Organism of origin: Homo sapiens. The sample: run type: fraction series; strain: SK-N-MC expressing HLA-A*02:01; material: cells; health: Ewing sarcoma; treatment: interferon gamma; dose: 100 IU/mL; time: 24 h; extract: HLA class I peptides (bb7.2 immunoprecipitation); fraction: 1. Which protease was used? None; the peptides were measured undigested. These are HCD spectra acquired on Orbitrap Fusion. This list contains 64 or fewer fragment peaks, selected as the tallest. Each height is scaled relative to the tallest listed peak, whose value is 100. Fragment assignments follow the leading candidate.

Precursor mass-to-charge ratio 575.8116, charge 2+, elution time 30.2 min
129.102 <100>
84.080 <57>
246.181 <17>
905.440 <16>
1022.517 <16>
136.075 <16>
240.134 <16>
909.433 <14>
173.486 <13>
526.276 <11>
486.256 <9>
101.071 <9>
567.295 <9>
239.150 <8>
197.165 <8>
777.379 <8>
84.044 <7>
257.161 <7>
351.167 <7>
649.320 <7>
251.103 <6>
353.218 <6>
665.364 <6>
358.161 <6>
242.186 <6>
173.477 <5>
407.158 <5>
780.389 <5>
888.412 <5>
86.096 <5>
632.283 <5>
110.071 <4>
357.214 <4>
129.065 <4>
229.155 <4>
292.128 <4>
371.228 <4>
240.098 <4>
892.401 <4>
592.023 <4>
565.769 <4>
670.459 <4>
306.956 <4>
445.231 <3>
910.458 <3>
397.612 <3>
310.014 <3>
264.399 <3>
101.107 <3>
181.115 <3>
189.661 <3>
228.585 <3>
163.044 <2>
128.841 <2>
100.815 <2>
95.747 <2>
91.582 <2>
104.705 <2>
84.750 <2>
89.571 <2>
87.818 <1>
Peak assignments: y2+ +KV = 246.181 | y5+ +YQQ = 665.364 | y6+ +D = 780.389 | y7+ +E = 909.433 | y8+ +L = 1022.517 | b2+ +KL = 242.186 | b3+ +E = 371.228 | b4+ +D = 486.256 | b5+ +Y = 649.320 | b6+ +Q = 777.379 | b7+ +Q = 905.440 | y2-NH3+ = 229.155 | y3-NH3+ = 357.214 | y7-NH3+ = 892.401 | b3-H2O+ = 353.218 | b7-NH3+ = 888.412 | a1+ = 101.107 | precursor-NH3++ = 567.295 | LED internal = 358.161 | DYQ internal = 407.158 | imm(E-H2O) = 84.044 | imm(K-NH3) = 84.080 | imm(L/I) = 86.096 | imm(Q) = 101.071 | imm(Y) = 136.075
Candidates, best first:
* KLEDYQQKV - 0.99
Formula: C51H83N13O17 | Theoretical neutral mass: 1149.6030 Da | Precursor mass error: +4.9 ppm | Share of listed intensity explained: 49% | Protein match: Nuclear pore complex protein Nup160 (NUP160, Q12769) | Location: 1415-1423 | Organism: Homo sapiens | Stretches of unproven order: K8-V9